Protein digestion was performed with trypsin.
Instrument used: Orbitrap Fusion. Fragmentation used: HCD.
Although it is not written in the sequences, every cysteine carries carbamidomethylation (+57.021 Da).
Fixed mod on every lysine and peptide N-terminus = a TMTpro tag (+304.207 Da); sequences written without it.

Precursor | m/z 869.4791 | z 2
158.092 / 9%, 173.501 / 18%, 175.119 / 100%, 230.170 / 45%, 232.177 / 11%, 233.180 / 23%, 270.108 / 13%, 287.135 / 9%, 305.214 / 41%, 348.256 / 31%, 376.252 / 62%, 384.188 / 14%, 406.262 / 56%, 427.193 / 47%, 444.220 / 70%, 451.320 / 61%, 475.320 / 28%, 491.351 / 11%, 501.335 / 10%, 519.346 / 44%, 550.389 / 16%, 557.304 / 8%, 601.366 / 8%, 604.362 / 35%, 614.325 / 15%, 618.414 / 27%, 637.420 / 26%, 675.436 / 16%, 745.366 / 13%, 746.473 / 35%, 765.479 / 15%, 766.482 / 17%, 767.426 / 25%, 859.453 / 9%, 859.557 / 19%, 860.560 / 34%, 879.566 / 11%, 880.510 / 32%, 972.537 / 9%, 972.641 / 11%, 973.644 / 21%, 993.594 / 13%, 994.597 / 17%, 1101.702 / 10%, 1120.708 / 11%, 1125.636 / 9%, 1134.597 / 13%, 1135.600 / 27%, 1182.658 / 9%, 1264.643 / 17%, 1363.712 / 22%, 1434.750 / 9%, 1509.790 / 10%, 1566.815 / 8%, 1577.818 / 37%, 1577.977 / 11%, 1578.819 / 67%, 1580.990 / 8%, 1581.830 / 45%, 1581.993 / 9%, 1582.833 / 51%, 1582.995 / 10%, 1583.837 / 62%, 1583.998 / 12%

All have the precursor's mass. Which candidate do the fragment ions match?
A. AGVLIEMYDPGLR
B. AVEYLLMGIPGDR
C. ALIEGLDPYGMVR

The answer is AVEYLLMGIPGDR, option B.

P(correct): 0.99
Labelled peaks: 158.09 = y1-NH3, 175.12 = y1, 270.11 = int(PGD), 305.21 = tag ion, 348.26 = a1, 376.25 = b1, 427.19 = y4-NH3, 444.22 = y4, 475.32 = b2, 557.30 = y5, 604.36 = b3, 614.33 = y6, 745.37 = y7, 767.43 = b4, 880.51 = b5, 993.59 = b6, 1134.60 = y10
Likely also present: TIVGALIQSVK/2 at m/z 869.06, with 451.32 = y1, 519.35 = b2, 550.39 = y2, 618.41 = b3, 637.42 = y3, 675.44 = b4, 746.47 = b5, 765.48 = y4, 859.56 = b6, 972.64 = b7